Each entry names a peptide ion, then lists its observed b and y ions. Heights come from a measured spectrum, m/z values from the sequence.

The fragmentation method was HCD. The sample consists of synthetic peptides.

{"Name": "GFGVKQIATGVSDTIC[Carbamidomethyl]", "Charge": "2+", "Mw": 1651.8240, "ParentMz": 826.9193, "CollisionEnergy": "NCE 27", "mz_values": [179.048, 205.097, 262.119, 292.133, 361.187, 393.180, 480.269, 489.282, 508.207, 529.803, 573.319, 595.239, 617.341, 630.833, 681.357, 694.308, 724.874, 730.425, 737.899, 751.329, 801.462, 852.377, 902.509, 923.414, 959.531, 1058.599, 1145.631, 1164.557, 1260.658, 1292.651, 1361.706, 1448.741, 1474.790], "intensity_values": [1000, 30, 80, 670, 120, 150, 110, 50, 80, 260, 170, 250, 140, 150, 860, 30, 30, 450, 70, 100, 460, 160, 320, 130, 180, 670, 130, 10, 130, 60, 260, 10, 180], "annotation": ["y1", "b2", "b3", "y2", "b4", "y3", "b10(2+)", "b5", "y4", "b11(2+)", "b12(2+)", "y5", "b6", "b13(2+)", "b14(2+)", "y6", "y14(2+)", "b7", "b15(2+)", "y7", "b8", "y8", "b9", "y9", "b10", "b11", "b12", "y11", "b13", "y12", "b14", "y14", "b15"]}

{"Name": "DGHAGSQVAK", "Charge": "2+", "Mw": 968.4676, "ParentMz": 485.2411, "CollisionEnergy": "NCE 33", "mz_values": [147.113, 218.150, 310.115, 317.218, 327.136, 381.152, 399.217, 427.728, 438.173, 525.205, 532.309, 589.330, 653.264, 660.367, 752.332, 797.426, 823.369], "intensity_values": [610, 540, 900, 160, 90, 340, 630, 170, 130, 160, 100, 620, 740, 1000, 330, 50, 150], "annotation": ["y1", "y2", "b3", "y3", "b7(2+)", "b4", "y8(2+)", "y9(2+)", "b5", "b6", "y5", "y6", "b7", "y7", "b8", "y8", "b9"]}

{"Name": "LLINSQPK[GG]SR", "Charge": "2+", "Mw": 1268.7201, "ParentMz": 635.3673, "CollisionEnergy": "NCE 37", "mz_values": [175.119, 227.175, 262.151, 340.259, 601.342, 729.400, 816.432, 930.475, 1043.559], "intensity_values": [90, 490, 40, 30, 1000, 150, 440, 980, 520], "annotation": ["y1", "b2", "y2", "b3", "y4", "y5", "y6", "y7", "y8"]}

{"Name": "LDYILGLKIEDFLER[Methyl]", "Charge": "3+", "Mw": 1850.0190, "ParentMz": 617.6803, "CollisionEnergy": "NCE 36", "mz_values": [189.135, 229.118, 318.177, 392.182, 431.261, 505.266, 532.293, 578.330, 588.835, 617.346, 673.888, 693.357, 730.430, 811.961, 822.399, 869.475, 935.483, 1063.578, 1176.662, 1233.684, 1346.768], "intensity_values": [280, 380, 70, 450, 70, 60, 370, 370, 70, 250, 460, 310, 130, 160, 920, 120, 1000, 440, 60, 270, 150], "annotation": ["y1", "b2", "y2", "b3", "y3", "b4", "y8(2+)", "y4", "y9(2+)", "y10(2+)", "y11(2+)", "y5", "y12(2+)", "y13(2+)", "y6", "y14(2+)", "y7", "y8", "y9", "y10", "y11"]}

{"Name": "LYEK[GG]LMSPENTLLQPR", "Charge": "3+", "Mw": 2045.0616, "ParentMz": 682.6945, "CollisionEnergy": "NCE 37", "mz_values": [175.119, 272.172, 277.155, 400.230, 513.314, 626.398, 727.446, 841.489, 970.532, 1067.584, 1154.616, 1285.657, 1398.741], "intensity_values": [400, 550, 280, 370, 1000, 510, 480, 880, 240, 710, 440, 290, 180], "annotation": ["y1", "y2", "b2", "y3", "y4", "y5", "y6", "y7", "y8", "y9", "y10", "y11", "y12"]}

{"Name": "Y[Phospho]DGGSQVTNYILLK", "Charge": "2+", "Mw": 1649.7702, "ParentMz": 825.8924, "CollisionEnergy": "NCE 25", "mz_values": [147.113, 260.197, 359.064, 373.281, 416.085, 473.107, 486.365, 646.864, 649.428, 688.197, 763.471, 787.266, 864.519, 963.587, 1091.646, 1178.678, 1292.721], "intensity_values": [390, 330, 90, 490, 80, 100, 110, 110, 100, 90, 120, 100, 1000, 670, 290, 100, 120], "annotation": ["y1", "y2", "b2", "y3", "b3", "b4", "y4", "y12(2+)", "y5", "b6", "y6", "b7", "y7", "y8", "y9", "y10", "y12"]}

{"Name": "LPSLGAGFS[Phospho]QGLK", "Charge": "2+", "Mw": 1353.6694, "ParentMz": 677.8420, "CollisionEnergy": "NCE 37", "mz_values": [147.113, 211.144, 260.197, 298.176, 317.218, 411.260, 445.277, 612.275, 621.300, 816.365, 944.424, 1057.508], "intensity_values": [820, 640, 160, 1000, 350, 80, 310, 100, 120, 130, 350, 130], "annotation": ["y1", "b2", "y2", "b3", "y3", "b4", "y4", "y5", "y12(2+)", "y7", "y9", "y10"]}

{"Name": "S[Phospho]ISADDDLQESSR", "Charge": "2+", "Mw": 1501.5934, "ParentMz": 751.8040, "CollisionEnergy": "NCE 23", "mz_values": [175.119, 262.151, 281.090, 349.183, 368.122, 439.159, 478.226, 532.728, 554.186, 568.247, 606.284, 611.763, 669.213, 719.368, 784.240, 834.395, 897.324, 949.422, 1025.382, 1064.449, 1135.486, 1154.425, 1222.518, 1241.457], "intensity_values": [70, 150, 530, 370, 360, 80, 530, 30, 90, 40, 490, 860, 50, 230, 60, 260, 30, 480, 60, 920, 590, 40, 1000, 20], "annotation": ["y1", "y2", "b2", "y3", "b3", "b4", "y4", "y9(2+)", "b5", "y10(2+)", "y5", "y11(2+)", "b6", "y6", "b7", "y7", "b8", "y8", "b9", "y9", "y10", "b10", "y11", "b11"]}

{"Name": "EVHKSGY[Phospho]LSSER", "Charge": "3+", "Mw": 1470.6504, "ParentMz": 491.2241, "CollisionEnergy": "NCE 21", "mz_values": [175.119, 229.118, 239.616, 296.158, 304.162, 366.177, 391.194, 441.181, 446.184, 478.226, 489.700, 497.723, 541.239, 553.748, 591.310, 622.277, 649.277, 671.811, 834.339, 978.393], "intensity_values": [70, 100, 30, 30, 30, 50, 100, 140, 40, 390, 70, 130, 40, 300, 160, 1000, 30, 40, 30, 40], "annotation": ["y1", "b2", "y4(2+)", "y5(2+)", "y2", "b3", "y3", "b7(2+)", "y7(2+)", "y4", "y8(2+)", "b8(2+)", "b9(2+)", "y9(2+)", "y5", "y10(2+)", "b11(2+)", "y11(2+)", "y6", "y8"]}

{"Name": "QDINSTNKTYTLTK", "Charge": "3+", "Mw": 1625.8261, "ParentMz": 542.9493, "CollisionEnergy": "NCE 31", "mz_values": [147.113, 244.093, 248.160, 357.177, 361.245, 427.753, 462.292, 484.774, 535.298, 578.814, 625.356, 635.836, 692.378, 726.403, 740.868, 749.891, 854.498, 968.541, 1069.589, 1156.621], "intensity_values": [403, 153, 472, 28, 153, 83, 319, 97, 236, 514, 375, 1000, 306, 611, 28, 222, 139, 125, 69, 56], "annotation": ["y1", "b2", "y2", "b3", "y3", "y7(2+)", "y4", "y8(2+)", "y9(2+)", "y10(2+)", "y5", "y11(2+)", "y12(2+)", "y6", "b13(2+)", "y13(2+)", "y7", "y8", "y9", "y10"]}

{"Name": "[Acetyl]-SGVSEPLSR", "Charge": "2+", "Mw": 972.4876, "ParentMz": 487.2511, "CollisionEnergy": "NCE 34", "mz_values": [175.119, 187.071, 236.648, 262.151, 286.140, 373.172, 375.235, 472.288, 601.330, 688.362, 787.431, 844.452], "intensity_values": [100, 20, 50, 30, 120, 30, 20, 620, 130, 1000, 20, 30], "annotation": ["y1", "b2", "y4(2+)", "y2", "b3", "b4", "y3", "y4", "y5", "y6", "y7", "y8"]}

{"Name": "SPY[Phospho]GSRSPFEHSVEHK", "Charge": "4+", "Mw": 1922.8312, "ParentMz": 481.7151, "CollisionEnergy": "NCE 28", "mz_values": [147.113, 185.092, 284.172, 364.642, 368.690, 408.158, 413.214, 442.515, 471.526, 499.580, 512.283, 530.218, 547.563, 580.589, 593.249, 594.740, 599.315, 612.940, 663.269, 706.785, 736.374, 748.866, 820.841, 1188.472], "intensity_values": [380, 160, 320, 130, 120, 40, 50, 340, 130, 50, 190, 150, 60, 570, 200, 570, 290, 1000, 210, 130, 50, 40, 210, 50], "annotation": ["y1", "b2", "y2", "b6(2+)", "y6(2+)", "b7(2+)", "y3", "b11(3+)", "b12(3+)", "y13(3+)", "y4", "b9(2+)", "b14(3+)", "y14(3+)", "b15(3+)", "b10(2+)", "y5", "y15(3+)", "b11(2+)", "b12(2+)", "y6", "y13(2+)", "b14(2+)", "b10"]}